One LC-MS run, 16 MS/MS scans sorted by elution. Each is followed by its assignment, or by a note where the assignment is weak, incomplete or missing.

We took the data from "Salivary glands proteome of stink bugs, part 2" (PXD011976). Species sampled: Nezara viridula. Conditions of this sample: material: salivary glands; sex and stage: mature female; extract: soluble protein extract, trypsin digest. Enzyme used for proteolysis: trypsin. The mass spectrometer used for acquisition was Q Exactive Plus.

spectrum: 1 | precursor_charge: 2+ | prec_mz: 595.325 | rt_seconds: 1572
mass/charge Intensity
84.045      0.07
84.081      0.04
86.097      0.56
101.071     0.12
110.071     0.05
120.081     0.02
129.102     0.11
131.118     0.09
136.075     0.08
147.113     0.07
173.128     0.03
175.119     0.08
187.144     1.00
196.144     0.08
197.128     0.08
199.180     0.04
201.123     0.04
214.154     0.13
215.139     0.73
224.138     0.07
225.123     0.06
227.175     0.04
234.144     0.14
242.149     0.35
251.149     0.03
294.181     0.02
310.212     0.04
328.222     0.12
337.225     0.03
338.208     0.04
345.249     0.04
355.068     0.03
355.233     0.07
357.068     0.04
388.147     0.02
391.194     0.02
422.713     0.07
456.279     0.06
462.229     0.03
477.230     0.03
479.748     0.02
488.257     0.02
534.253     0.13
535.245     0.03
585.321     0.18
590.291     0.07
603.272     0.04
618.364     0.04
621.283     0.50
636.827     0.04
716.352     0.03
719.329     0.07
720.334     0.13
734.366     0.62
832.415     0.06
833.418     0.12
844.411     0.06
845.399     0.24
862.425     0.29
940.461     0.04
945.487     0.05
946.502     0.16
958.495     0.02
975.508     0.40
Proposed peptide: TLIQELVDMK, 50%
Peaks accounted for: 147.113 y1, 734.366 y6, 862.425 y7, 975.508 y8, 488.257 y8^2, 215.139 b2, 328.222 b3, 456.279 b4, 585.321 b5, 129.102 y1-H2O, 716.352 y6-H2O, 844.411 y7-H2O, 845.399 y7-NH3, 422.713 y7-H2O^2, 958.495 y8-NH3, 479.748 y8-NH3^2, 197.128 b2-H2O, 310.212 b3-H2O, 187.144 a2, 199.180 internal LI-CO, 227.175 internal LI, 84.045 imm E-H2O, 84.081 imm K-NH3, 86.097 imm L/I, 101.071 imm Q
Likely also present: QLLLEQASER, charge 2, m/z 593.82; its peaks: 175.119 y1, 242.149 b2, 355.233 b3, 391.194 y3, 462.229 y4, 719.329 y6, 832.415 y7

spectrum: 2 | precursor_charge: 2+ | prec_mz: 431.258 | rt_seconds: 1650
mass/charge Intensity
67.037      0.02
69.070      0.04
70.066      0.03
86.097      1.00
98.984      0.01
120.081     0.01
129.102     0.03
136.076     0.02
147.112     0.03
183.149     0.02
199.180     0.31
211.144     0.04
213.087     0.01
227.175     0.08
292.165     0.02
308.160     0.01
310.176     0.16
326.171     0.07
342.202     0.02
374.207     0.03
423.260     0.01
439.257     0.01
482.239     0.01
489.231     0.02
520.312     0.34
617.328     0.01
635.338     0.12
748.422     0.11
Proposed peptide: LLPDYLK, 30% / LLDPYLK, 10%
These differ by one swap of neighbours.
Peaks accounted for, assuming the first: 147.112 y1, 423.260 y3, 635.338 y5, 748.422 y6, 227.175 b2, 439.257 b4, 129.102 y1-H2O, 617.328 y5-H2O, 199.180 a2, 183.149 internal LP-CO, 211.144 internal LP, 213.087 internal PD, 326.171 internal LPD, 489.231 internal LPDY, 70.066 imm P, 86.097 imm L/I, 136.076 imm Y

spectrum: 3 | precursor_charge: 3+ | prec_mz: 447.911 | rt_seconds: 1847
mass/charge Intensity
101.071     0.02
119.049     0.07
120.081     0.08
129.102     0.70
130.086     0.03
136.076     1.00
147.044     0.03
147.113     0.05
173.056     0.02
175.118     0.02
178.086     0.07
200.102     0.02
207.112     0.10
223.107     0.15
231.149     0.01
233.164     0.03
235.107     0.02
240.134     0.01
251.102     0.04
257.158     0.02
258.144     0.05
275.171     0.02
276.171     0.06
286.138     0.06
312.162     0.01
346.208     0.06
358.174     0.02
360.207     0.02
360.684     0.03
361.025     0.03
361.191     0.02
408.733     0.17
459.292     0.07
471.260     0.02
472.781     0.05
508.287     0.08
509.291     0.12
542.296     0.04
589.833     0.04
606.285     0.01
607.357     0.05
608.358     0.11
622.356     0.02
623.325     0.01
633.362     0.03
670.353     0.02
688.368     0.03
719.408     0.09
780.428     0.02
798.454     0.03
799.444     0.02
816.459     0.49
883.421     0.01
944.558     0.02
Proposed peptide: unknown

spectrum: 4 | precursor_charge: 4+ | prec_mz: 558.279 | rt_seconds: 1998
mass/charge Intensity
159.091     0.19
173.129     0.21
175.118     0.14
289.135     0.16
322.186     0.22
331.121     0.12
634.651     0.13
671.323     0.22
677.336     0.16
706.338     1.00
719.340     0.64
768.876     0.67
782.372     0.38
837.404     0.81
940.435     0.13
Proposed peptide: LSENIHVVC[Carbamidomethyl]VEVDREEFR, 90%
Peaks accounted for: 175.118 y1, 322.186 y2, 719.340 y11^2, 768.876 y12^2, 837.404 y13^2, 706.338 y17^3, 173.129 a2, 331.121 internal SEN

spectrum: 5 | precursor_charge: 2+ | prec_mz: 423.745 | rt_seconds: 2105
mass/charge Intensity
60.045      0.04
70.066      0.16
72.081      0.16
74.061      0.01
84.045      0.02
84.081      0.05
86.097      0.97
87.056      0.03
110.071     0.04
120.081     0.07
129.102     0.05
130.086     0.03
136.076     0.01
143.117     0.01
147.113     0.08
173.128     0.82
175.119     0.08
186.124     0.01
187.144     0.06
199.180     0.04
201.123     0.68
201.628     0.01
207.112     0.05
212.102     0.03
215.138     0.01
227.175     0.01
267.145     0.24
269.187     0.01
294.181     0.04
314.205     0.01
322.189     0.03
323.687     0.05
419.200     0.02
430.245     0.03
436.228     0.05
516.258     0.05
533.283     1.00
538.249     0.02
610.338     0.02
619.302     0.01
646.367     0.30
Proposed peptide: SLLPNFR, 70%
Peaks accounted for: 175.119 y1, 322.189 y2, 436.228 y3, 533.283 y4, 267.145 y4^2, 646.367 y5, 323.687 y5^2, 201.123 b2, 314.205 b3, 419.200 y3-NH3, 516.258 y4-NH3, 60.045 a1, 173.128 a2, 199.180 internal LL-CO, 212.102 internal PN, 227.175 internal LL, 70.066 imm P, 86.097 imm L/I, 87.056 imm N, 120.081 imm F

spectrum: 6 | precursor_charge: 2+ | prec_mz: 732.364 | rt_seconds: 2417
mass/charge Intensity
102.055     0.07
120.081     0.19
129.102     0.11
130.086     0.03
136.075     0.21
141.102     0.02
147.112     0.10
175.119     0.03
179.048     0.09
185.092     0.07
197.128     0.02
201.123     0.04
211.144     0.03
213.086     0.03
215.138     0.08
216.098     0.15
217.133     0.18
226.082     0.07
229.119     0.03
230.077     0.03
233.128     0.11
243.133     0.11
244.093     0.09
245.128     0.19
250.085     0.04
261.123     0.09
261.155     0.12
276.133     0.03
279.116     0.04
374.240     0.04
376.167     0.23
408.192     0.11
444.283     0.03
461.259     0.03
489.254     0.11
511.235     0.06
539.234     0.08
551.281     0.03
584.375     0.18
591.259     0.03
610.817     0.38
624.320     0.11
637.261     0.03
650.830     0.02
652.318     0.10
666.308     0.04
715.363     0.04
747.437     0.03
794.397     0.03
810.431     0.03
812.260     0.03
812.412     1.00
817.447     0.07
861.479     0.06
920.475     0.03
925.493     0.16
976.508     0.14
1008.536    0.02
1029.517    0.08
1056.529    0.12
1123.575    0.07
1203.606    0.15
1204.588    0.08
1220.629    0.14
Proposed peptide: YPFMLPPEQVDK, 95%
Peaks accounted for: 147.112 y1, 715.363 y6, 812.412 y7, 925.493 y8, 1056.529 y9, 1203.606 y10, 650.830 y11^2, 261.123 b2, 408.192 b3, 539.234 b4, 652.318 b5, 129.102 y1-H2O, 130.086 y1-NH3, 794.397 y7-H2O, 233.128 a2, 511.235 a4, 624.320 a5, 211.144 internal LP, 217.133 internal PF-CO, 245.128 internal PF, 279.116 internal FM, 376.167 internal PFM, 489.254 internal PFML, 551.281 internal PPEQV, 666.308 internal PPEQVD, 102.055 imm E, 120.081 imm F, 136.075 imm Y
Likely also present: NEPFDNYPLLGGK, charge 2, m/z 732.36; its peaks: 244.093 b2, 261.155 y3, 374.240 y4, 584.375 y6, 747.437 y7, 861.479 y8, 976.508 y9, 1123.575 y10, 1220.629 y11

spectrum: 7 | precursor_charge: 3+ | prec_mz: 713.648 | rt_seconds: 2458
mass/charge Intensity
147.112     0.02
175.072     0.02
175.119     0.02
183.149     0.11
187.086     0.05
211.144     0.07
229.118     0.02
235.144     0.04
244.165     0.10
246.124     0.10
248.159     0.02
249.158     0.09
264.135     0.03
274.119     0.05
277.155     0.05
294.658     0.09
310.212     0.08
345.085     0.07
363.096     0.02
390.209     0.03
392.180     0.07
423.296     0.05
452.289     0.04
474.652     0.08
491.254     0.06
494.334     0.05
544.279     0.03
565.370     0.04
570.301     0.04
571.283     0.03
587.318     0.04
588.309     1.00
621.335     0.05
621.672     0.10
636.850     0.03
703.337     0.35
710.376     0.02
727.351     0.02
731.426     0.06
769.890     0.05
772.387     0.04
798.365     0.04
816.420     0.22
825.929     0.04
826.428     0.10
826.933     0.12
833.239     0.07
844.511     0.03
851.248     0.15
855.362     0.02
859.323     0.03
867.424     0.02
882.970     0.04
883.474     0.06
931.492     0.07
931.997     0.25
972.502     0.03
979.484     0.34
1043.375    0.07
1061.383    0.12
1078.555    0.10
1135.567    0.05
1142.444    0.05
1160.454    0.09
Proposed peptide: unknown

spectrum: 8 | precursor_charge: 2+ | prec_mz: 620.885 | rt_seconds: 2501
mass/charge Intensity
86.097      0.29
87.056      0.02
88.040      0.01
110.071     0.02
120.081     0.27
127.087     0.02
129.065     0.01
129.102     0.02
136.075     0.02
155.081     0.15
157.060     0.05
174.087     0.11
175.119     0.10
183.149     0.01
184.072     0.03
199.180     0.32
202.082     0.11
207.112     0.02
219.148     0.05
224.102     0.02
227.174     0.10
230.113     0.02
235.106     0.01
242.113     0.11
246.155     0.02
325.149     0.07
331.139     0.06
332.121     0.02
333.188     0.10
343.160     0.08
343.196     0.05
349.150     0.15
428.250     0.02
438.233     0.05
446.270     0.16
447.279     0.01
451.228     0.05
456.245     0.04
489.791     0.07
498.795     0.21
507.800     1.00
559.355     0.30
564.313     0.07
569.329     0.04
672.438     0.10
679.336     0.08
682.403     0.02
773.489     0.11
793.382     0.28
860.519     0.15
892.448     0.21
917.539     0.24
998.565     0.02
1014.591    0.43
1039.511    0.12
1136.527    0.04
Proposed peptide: KEPTIIVTALR, 75%
Peaks accounted for: 175.119 y1, 559.355 y5, 672.438 y6, 456.245 b4, 569.329 b5, 438.233 b4-H2O, 428.250 a4, 86.097 imm L/I

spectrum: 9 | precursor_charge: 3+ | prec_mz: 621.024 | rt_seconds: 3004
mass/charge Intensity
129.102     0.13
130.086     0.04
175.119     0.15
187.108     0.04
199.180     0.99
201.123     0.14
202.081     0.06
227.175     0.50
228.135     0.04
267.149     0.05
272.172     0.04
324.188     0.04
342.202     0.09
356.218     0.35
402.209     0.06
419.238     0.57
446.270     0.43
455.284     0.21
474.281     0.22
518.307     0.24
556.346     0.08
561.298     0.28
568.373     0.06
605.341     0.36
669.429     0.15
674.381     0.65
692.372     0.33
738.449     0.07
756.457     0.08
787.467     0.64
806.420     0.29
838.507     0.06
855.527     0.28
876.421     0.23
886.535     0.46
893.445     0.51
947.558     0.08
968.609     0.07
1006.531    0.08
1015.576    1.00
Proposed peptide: unassigned

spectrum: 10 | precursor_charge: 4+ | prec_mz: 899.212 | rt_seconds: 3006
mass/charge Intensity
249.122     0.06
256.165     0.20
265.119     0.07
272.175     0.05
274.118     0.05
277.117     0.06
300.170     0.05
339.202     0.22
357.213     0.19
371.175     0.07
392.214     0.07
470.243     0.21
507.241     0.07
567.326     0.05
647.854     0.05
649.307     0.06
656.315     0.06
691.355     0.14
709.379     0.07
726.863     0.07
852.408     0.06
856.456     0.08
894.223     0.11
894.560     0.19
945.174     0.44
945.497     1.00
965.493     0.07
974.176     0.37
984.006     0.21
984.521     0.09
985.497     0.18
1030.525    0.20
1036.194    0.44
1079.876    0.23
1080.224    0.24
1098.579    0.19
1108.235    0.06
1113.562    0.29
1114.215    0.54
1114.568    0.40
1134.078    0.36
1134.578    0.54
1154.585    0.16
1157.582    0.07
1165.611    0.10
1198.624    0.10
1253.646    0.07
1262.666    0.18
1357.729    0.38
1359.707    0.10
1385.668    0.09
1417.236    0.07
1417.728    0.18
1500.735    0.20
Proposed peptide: GVVTMWSPNVQKPLASMLC[Carbamidomethyl]HPTGVQAIAIDSTGK, 90%
Peaks accounted for: 392.214 y4, 507.241 y5, 691.355 y7, 1357.729 y14, 1134.078 y22^2, 1417.236 y27^2, 974.176 y28^3, 1036.194 y29^3, 1079.876 y30^3, 1113.562 y31^3, 256.165 b3, 357.213 b4, 1253.646 y24-NH3^2, 1359.707 y26-H2O^2, 339.202 b4-H2O, 470.243 b5-H2O, 656.315 b6-H2O, 567.326 internal PNVQK, 1134.578 y22^2 13C, 1417.728 y27^2 13C

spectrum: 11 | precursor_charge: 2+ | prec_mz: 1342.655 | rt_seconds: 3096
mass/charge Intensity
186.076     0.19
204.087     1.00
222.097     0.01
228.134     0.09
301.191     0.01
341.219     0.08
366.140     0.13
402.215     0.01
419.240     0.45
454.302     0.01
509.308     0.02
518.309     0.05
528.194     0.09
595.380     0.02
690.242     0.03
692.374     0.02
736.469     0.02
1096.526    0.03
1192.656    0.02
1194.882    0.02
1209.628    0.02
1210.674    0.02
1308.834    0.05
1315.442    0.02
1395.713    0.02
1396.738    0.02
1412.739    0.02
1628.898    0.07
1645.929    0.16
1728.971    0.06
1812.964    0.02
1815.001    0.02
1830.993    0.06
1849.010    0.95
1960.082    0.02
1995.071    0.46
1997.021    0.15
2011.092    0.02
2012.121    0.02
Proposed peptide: no peptide assigned

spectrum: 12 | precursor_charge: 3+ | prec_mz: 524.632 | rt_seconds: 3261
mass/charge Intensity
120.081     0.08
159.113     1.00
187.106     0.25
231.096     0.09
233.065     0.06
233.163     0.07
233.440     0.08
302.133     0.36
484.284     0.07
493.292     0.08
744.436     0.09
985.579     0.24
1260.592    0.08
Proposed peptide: SVTEAVLQFLHVTK, 90%
Peaks accounted for: 484.284 y4, 744.436 y6, 985.579 y8, 493.292 y8^2, 187.106 b2, 159.113 a2, 231.096 internal TE, 302.133 internal TEA, 120.081 imm F

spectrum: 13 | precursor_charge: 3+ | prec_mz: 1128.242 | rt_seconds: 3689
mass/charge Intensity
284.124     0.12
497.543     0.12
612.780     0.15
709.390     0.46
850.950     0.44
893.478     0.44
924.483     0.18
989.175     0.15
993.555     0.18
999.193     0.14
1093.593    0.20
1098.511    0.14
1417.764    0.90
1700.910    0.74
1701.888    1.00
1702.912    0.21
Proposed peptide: LAC[Carbamidomethyl]SETSPTYIALQFPDAPNLTVTNFAATLR, 60%
Peaks accounted for: 893.478 y8, 1093.593 y10, 1417.764 y13, 709.390 y13^2, 850.950 y16^2, 924.483 y17^2, 284.124 internal PDA

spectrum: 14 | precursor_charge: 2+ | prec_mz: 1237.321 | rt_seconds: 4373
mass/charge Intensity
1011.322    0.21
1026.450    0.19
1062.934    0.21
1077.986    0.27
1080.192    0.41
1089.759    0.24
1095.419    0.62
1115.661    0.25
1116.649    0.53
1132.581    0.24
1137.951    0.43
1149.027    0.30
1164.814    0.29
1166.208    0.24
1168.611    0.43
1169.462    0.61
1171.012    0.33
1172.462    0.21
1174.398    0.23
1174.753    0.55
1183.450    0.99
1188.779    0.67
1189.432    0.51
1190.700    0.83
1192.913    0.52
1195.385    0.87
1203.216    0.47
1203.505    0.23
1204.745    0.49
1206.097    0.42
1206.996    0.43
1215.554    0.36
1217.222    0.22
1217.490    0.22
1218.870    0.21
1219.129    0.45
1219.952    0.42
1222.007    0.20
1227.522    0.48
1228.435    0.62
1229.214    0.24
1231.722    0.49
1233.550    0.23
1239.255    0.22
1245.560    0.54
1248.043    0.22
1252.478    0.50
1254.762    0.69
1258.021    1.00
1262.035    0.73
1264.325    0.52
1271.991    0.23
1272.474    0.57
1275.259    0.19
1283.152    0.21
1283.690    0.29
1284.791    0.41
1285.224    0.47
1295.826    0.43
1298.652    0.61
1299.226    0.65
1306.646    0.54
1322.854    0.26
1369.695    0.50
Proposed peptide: no reliable match

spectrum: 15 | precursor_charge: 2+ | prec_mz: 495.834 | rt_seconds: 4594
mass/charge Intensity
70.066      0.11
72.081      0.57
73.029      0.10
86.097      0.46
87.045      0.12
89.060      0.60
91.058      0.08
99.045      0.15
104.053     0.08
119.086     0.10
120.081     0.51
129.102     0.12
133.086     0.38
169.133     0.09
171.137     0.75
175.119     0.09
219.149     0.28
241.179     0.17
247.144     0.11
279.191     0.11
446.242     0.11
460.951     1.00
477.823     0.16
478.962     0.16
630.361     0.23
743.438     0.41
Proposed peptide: no confident match

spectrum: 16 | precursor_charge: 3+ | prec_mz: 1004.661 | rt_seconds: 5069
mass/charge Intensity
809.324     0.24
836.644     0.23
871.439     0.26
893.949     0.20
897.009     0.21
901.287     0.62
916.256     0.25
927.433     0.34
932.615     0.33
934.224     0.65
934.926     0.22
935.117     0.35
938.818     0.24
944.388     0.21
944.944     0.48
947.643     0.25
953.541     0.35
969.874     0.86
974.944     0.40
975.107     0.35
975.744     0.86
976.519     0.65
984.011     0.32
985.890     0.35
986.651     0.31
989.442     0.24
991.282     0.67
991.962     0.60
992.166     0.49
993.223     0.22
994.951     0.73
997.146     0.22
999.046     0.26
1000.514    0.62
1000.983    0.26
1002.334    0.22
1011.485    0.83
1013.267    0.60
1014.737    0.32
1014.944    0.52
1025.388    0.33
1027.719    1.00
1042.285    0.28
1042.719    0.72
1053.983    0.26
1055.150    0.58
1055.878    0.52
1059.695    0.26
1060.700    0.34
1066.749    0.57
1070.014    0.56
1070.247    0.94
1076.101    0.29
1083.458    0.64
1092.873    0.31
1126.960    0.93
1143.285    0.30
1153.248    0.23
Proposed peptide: none found